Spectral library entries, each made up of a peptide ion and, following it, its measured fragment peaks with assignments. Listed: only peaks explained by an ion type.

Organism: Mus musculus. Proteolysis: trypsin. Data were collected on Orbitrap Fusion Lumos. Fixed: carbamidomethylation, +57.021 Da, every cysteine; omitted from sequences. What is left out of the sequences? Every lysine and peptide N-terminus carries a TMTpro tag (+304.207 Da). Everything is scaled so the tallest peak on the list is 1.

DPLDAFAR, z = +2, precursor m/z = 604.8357
112.088:0.03 imm. R-NH3
120.081:0.23 imm. F
158.093:0.05 y1-NH3
175.120:0.23 y1
183.150:0.03 internal-PL-CO
191.118:0.02 internal-AF-CO
211.144:0.02 internal-PL
219.114:0.03 internal-AF
229.131:0.07 y2-NH3
246.157:0.02 y2
290.153:0.01 y5++
305.217:0.03 cleaved tag
326.173:0.13 internal-PLD
334.142:0.01 internal-DAF
376.200:0.03 y3-NH3
393.225:0.02 y3
397.211:0.08 internal-PLDA
420.244:0.20 b1
464.264:0.45 y4
517.294:0.05 b2
544.280:0.04 internal-PLDAF
562.266:0.03 y5-NH3
579.293:0.03 y5
615.317:0.02 internal-PLDAFA
630.378:0.02 b3
745.410:0.14 b4
771.414:0.03 y7-H2O
772.407:0.06 y7-NH3
789.429:1.00 y7
816.450:0.07 b5
963.513:0.01 b6
Confidence: 99%